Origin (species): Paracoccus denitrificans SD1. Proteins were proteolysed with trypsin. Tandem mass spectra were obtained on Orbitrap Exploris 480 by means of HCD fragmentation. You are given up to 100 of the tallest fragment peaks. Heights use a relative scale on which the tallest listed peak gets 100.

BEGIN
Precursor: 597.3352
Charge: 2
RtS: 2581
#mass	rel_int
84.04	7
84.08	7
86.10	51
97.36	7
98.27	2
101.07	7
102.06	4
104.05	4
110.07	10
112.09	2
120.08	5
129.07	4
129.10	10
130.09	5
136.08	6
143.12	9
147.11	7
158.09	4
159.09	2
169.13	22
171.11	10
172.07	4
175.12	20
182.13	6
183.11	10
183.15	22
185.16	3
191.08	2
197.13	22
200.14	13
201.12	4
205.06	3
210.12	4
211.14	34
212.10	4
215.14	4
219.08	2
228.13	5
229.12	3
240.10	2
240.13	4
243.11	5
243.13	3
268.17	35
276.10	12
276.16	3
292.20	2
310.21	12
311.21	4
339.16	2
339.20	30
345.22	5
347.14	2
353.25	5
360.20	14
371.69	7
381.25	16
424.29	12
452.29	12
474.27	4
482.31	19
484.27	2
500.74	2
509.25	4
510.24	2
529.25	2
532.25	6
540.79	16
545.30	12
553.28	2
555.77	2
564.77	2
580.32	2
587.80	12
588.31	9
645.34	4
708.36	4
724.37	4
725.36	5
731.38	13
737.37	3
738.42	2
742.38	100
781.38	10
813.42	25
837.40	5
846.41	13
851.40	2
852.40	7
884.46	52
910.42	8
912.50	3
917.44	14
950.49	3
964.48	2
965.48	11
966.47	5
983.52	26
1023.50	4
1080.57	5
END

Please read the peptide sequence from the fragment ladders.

Precursor at m/z 597.3352 and 2+, hence neutral mass 1192.656 Da.

y ladder from the C-terminus, baseline water + proton = 19.018:
y1 175.12: +156.10 = R
y3 360.20: +185.08 = a mass that would fit A + N, or G + Q
y5 532.25: +172.05 = a mass that would fit D + G
y6 645.34: +113.09 = L/I
y7 742.38: +97.04 = P
y8 813.42: +71.04 = A
y9 884.46: +71.04 = A
y10 983.52: +99.06 = V
y11 1080.57: +97.05 = P
Last y ion to MH+: 113.09 = L/I

The b-ion series, read from the N-terminus, with a start of 1.007 (one proton):
b2 211.14: +210.13 = a mass that would fit L/I + P
b3 310.21: +99.07 = V
b4 381.25: +71.04 = A
b5 452.29: +71.04 = A

From these steps alone: LPVAAPL<172.05><185.08>R. Read L as L or I.

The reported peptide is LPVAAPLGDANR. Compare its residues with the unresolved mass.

Gap 172.05 -> GD (172.048)
Gap 185.08 -> AN (185.080)
The whole peptide comes to 1192.656 Da, against 1192.656 measured.

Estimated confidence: very strong, 99%
Fragment annotation: immonium L/I = 86.10 | immonium R-NH3 = 112.09 | internal VA-CO = 143.12 | y1-NH3 = 158.09 | internal PV-CO = 169.13 | internal VA = 171.11 | y1 = 175.12 | a2 = 183.15 | internal PV = 197.13 | b2 = 211.14 | internal AAP = 240.13 | internal PVA = 268.17 | b3-H2O = 292.20 | b3 = 310.21 | internal PVAA = 339.20 | a4 = 353.25 | y3 = 360.20 | y7++ = 371.69 | b4 = 381.25 | a5 = 424.29 | b5 = 452.29 | y5 = 532.25 | y11++ = 540.79 | y6 = 645.34 | y7-H2O = 724.37 | y7-NH3 = 725.36 | y7 = 742.38 | y8 = 813.42 | y9 = 884.46 | y10 = 983.52 | y11 = 1080.57